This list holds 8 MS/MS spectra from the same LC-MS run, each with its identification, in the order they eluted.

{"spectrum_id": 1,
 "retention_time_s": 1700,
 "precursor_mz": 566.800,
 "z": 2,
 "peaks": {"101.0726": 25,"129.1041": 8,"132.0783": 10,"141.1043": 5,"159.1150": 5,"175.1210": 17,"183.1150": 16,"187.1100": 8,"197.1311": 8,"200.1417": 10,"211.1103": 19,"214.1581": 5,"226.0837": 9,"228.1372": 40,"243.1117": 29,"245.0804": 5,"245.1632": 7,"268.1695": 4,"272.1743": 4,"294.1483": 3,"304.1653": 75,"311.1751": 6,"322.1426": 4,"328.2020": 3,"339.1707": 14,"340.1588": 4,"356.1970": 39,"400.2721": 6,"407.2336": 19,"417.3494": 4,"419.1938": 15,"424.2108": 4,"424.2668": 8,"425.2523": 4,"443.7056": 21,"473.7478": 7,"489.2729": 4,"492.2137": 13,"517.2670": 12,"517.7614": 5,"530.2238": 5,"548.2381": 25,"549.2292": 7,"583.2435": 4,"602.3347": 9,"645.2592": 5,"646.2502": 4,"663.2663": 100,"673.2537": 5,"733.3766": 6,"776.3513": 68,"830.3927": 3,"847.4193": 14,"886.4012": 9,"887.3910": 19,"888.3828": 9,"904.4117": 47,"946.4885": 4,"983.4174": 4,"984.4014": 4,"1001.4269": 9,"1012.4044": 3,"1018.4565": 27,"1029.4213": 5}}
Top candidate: VSVNMSDKPR
Assignment confidence: fairly high
Modifications: none
Ion assignments: 175.1210: y1 +R, 272.1743: y2 +P, 400.2721: y3 +K, 602.3347: y5 +SD, 733.3766: y6 +M, 847.4193: y7 +N, 424.2108: y7^2, 946.4885: y8 +V, 473.7478: y8^2, 517.2670: y9^2 +S, 187.1100: b2 +VS, 830.3927: y7-NH3, 268.1695: b3-H2O, 159.1150: a2
Further peaks fit a co-eluting peptide: INQIDEDER (2+), giving 228.1372: b2, 304.1653: y2, 356.1970: b3, 419.1938: y3, 548.2381: y4, 663.2663: y5, 776.3513: y6, 904.4117: y7, 1018.4565: y8

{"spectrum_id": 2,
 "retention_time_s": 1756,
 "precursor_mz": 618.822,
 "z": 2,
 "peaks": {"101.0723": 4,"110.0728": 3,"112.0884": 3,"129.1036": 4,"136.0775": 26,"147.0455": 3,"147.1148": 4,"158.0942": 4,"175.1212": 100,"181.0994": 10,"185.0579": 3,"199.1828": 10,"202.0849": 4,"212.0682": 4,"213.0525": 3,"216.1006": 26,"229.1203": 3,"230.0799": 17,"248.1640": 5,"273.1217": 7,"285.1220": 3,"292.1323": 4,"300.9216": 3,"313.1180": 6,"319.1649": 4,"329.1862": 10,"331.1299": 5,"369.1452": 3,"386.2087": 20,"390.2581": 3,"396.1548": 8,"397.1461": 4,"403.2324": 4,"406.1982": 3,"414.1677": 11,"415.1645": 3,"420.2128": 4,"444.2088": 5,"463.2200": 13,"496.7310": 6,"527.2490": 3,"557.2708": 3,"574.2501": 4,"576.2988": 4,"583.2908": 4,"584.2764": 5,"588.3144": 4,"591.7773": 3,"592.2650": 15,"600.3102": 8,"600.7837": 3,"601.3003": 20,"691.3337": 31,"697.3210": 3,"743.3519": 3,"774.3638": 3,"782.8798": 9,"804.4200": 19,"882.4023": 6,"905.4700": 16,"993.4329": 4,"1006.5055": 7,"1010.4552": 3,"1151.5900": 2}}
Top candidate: LIQGQYDANSK
Assignment confidence: fairly high
Modifications: none
Ion assignments: 147.1148: y1 +K, 697.3210: y6, 882.4023: y8 +GQ, 1010.4552: y9 +Q, 129.1036: y1-H2O, 993.4329: y9-NH3, 496.7310: y9-H2O^2, 199.1828: a2, 101.0723: imm. Q, 136.0775: imm. Y

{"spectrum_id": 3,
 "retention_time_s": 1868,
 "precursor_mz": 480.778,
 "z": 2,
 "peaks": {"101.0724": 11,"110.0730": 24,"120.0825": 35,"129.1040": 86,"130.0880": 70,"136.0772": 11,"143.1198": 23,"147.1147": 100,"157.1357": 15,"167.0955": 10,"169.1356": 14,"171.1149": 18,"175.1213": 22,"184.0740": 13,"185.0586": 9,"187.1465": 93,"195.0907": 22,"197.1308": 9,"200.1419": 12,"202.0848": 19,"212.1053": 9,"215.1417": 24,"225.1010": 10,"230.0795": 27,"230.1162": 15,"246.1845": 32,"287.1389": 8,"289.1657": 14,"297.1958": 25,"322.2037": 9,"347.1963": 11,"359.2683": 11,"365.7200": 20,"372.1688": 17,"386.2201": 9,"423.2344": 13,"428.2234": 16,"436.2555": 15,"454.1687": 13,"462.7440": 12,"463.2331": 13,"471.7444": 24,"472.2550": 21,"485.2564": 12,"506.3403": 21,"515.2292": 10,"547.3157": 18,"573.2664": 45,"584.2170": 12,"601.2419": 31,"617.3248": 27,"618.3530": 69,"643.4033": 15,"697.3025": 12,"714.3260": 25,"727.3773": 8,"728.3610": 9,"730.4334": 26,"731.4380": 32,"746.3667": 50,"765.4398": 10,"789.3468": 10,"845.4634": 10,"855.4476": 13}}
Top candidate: AGTIATVAEK
Assignment confidence: high
Modifications: none
Ion assignments: 147.1147: y1 +K, 347.1963: y3 +AE, 547.3157: y5 +TV, 618.3530: y6 +A, 731.4380: y7 +I, 230.1162: b3 +AGT, 129.1040: y1-H2O, 130.0880: y1-NH3, 436.2555: y9-H2O^2, 212.1053: b3-H2O, 101.0724: a2
Further peaks fit a co-eluting peptide: NDSHFIVK (2+), giving 230.0795: b2, 246.1845: y2, 359.2683: y3, 506.3403: y4, 601.2419: b5, 643.4033: y5, 714.3260: b6, 730.4334: y6, 845.4634: y7

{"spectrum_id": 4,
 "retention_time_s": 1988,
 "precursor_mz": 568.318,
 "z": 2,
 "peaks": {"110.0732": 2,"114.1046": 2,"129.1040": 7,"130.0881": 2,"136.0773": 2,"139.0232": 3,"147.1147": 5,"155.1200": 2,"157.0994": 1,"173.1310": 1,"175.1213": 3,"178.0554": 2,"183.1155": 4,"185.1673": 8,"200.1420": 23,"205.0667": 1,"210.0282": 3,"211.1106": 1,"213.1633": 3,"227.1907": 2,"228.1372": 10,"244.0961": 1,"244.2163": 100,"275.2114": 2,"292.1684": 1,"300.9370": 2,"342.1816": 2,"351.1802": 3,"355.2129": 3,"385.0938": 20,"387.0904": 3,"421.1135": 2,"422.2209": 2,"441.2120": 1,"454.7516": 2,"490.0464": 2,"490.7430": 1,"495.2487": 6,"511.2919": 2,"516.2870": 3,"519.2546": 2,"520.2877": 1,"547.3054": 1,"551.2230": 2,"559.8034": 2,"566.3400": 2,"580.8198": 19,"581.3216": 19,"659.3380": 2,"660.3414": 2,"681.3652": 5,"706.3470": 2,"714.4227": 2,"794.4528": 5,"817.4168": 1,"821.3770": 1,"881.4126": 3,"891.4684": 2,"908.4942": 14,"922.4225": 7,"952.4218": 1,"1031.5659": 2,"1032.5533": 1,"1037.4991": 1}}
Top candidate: NLNIDQYKK
Assignment confidence: high
Modifications: none
Ion assignments: 147.1147: y1 +K, 275.2114: y2 +K, 566.3400: y4 +QY, 681.3652: y5 +D, 794.4528: y6 +I, 908.4942: y7 +N, 454.7516: y7^2, 511.2919: y8^2 +L, 228.1372: b2 +NL, 342.1816: b3 +N, 129.1040: y1-H2O, 130.0881: y1-NH3, 891.4684: y7-NH3, 211.1106: b2-NH3, 200.1420: a2, 559.8034: p-NH3^2, 136.0773: imm. Y

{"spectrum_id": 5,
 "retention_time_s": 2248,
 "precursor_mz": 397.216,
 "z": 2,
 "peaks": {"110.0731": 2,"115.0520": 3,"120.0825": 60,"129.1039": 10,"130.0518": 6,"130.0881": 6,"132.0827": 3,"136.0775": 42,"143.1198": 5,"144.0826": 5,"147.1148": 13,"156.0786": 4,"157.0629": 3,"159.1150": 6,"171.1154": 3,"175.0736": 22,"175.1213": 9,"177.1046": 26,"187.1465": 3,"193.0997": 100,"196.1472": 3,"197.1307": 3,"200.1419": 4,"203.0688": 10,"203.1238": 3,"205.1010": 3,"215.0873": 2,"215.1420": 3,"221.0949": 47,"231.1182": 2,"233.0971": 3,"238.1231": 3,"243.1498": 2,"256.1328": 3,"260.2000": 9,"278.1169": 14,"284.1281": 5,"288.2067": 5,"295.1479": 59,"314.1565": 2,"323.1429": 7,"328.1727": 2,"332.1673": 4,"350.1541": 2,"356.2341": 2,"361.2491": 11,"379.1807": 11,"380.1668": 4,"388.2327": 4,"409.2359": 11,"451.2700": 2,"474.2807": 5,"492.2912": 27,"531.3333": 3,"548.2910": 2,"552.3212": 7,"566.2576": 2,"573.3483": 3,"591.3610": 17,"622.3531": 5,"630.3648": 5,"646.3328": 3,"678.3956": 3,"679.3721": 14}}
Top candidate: DSVMTLK
Assignment confidence: high
Modifications: none
Ion assignments: 147.1148: y1 +K, 260.2000: y2 +L, 361.2491: y3 +T, 492.2912: y4 +M, 591.3610: y5 +V, 678.3956: y6 +S, 203.0688: b2 +DS, 129.1039: y1-H2O, 130.0881: y1-NH3, 474.2807: y4-H2O, 573.3483: y5-H2O, 284.1281: b3-H2O, 175.0736: a2

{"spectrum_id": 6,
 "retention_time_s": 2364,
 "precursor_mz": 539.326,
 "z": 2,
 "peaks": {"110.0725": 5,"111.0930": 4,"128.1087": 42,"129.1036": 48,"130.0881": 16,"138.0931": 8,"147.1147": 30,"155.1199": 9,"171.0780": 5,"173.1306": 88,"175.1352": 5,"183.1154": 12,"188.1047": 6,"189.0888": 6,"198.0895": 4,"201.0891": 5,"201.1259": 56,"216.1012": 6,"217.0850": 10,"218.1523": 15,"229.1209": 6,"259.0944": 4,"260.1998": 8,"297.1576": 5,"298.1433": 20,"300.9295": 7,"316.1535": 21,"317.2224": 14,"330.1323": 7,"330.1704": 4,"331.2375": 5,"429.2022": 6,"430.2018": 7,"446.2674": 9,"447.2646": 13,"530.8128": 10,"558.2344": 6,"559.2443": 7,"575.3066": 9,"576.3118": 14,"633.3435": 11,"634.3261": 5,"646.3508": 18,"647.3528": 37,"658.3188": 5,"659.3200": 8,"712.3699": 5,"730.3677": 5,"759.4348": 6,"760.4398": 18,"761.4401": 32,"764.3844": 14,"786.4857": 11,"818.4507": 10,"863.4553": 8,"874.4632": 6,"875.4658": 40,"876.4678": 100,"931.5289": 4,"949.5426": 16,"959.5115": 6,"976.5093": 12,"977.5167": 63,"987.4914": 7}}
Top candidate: KYENVLAIK
Assignment confidence: fairly high
Modifications: none
Ion assignments: 147.1147: y1 +K, 260.1998: y2 +I, 331.2375: y3 +A, 786.4857: y7, 949.5426: y8 +Y, 634.3261: b5, 818.4507: b7 +LA, 931.5289: b8 +I, 129.1036: y1-H2O, 130.0881: y1-NH3, 530.8128: p-NH3^2
Further peaks fit a co-eluting peptide: VTDLAEEVAK (2+), giving 201.1259: b2, 218.1523: y2, 316.1535: b3, 317.2224: y3, 446.2674: y4, 575.3066: y5, 646.3508: y6, 759.4348: y7, 874.4632: y8

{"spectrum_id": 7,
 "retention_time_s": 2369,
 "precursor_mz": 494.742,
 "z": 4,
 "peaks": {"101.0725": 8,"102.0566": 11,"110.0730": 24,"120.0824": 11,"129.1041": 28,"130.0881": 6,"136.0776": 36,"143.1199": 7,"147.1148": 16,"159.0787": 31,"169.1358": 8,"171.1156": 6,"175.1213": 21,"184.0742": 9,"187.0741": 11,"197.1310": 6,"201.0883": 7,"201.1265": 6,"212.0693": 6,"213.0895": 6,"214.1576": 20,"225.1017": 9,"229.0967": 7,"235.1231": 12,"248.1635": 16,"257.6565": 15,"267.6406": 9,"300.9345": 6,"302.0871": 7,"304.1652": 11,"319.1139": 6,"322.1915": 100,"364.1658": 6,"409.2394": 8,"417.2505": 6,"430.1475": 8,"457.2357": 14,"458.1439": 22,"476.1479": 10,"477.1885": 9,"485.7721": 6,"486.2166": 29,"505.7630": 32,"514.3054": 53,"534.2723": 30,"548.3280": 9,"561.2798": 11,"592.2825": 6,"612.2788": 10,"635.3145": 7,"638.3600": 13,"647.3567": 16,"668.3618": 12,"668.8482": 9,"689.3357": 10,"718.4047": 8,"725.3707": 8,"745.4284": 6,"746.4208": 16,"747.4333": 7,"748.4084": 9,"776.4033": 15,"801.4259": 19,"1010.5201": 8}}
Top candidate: NNTSHSPVEPHELPDFR
Assignment confidence: high
Modifications: none
Ion assignments: 175.1213: y1 +R, 322.1915: y2 +F, 534.2723: y4 +PD, 267.6406: y4^2, 647.3567: y5 +L, 776.4033: y6 +E, 457.2357: y7^2 +H, 1010.5201: y8 +P, 505.7630: y8^2, 229.0967: b2 +NN, 561.2798: y9-H2O^2, 212.0693: b2-NH3, 364.1658: internal-EPH, 689.3357: internal-PVEPHE, 102.0566: imm. E, 110.0730: imm. H, 120.0824: imm. F

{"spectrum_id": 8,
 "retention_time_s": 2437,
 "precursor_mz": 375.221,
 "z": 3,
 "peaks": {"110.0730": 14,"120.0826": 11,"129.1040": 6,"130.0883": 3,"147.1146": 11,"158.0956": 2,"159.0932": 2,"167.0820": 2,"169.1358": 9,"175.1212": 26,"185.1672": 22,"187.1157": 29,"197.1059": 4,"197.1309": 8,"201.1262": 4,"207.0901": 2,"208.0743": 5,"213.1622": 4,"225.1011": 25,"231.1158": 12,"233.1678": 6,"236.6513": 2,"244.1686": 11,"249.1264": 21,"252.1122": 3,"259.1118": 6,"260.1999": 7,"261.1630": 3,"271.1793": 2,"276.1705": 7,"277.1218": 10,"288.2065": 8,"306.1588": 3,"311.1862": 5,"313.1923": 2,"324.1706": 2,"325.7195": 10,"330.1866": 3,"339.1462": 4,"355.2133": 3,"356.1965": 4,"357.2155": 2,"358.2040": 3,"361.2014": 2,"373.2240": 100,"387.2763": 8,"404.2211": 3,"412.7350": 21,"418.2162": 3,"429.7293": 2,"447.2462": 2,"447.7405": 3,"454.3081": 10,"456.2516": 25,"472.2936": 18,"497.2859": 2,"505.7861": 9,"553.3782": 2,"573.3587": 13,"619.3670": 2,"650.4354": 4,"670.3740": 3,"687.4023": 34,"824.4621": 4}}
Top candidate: LVSHNWVLR
Assignment confidence: high
Modifications: none
Ion assignments: 175.1212: y1 +R, 288.2065: y2 +L, 387.2763: y3 +V, 573.3587: y4 +W, 687.4023: y5 +N, 824.4621: y6 +H, 412.7350: y6^2, 456.2516: y7^2 +S, 505.7861: y8^2 +V, 213.1622: b2 +LV, 158.0956: y1-NH3, 271.1793: y2-NH3, 670.3740: y5-NH3, 404.2211: y6-NH3^2, 447.2462: y7-H2O^2, 447.7405: y7-NH3^2, 185.1672: a2, 306.1588: internal-VSH-H2O, 324.1706: internal-VSH, 339.1462: internal-SHN, 110.0730: imm. H, 159.0932: imm. W

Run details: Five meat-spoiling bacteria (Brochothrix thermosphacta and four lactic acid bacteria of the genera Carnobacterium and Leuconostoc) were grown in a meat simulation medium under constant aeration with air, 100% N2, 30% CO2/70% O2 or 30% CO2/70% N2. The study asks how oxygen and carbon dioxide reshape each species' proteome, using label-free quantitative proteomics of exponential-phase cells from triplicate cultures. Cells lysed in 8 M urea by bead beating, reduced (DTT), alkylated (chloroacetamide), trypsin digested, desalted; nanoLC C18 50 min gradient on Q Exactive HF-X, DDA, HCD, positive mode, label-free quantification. Digest: trypsin. Acquired on Q Exactive HF-X with HCD.